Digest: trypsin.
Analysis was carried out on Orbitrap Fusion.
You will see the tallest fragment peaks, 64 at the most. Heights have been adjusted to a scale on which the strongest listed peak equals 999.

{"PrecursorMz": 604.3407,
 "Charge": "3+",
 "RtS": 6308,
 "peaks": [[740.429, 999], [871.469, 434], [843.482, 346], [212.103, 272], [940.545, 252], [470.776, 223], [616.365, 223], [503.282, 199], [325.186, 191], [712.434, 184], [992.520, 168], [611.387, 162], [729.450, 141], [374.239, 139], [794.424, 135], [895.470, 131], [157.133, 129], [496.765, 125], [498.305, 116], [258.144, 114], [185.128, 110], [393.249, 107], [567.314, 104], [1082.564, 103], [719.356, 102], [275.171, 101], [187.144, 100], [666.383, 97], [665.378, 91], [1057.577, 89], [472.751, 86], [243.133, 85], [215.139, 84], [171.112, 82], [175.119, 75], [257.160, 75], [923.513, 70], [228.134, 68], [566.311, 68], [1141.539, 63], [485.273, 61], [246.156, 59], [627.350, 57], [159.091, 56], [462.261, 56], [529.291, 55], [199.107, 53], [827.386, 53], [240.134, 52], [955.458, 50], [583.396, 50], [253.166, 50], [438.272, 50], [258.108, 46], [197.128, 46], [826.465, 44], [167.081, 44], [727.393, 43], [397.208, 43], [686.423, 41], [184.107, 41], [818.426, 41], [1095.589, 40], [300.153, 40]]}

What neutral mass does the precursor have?
Computed: 1810.000 Da. Method: (m/z − 1.00728) × 3.

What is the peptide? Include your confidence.
1. IREVLEMPNLIEVQK (very high)

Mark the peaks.
int(PN-CO) 184.107
int(PN) 212.103
int(LE-CO) 215.139
int(NL) 228.134
int(LE) 243.133
b2-NH3 253.166
y2-H2O 257.160
y2-NH3 258.144
y2 275.171
int(PNL) 325.186
y3 374.239
int(PNLI) 438.272
y8-NH3^2 462.261
y8^2 470.776
y4-H2O 485.273
b4 498.305
y4 503.282
int(PNLIE) 567.314
a5 583.396
b5 611.387
y5 616.365
int(PNLIEV) 666.383
a6 712.434
y6 729.450
b6 740.429
y7-NH3 826.465
b7 871.469
y8-NH3 923.513
y8 940.545
b9 1082.564

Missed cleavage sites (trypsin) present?
Missed after R2; count 1.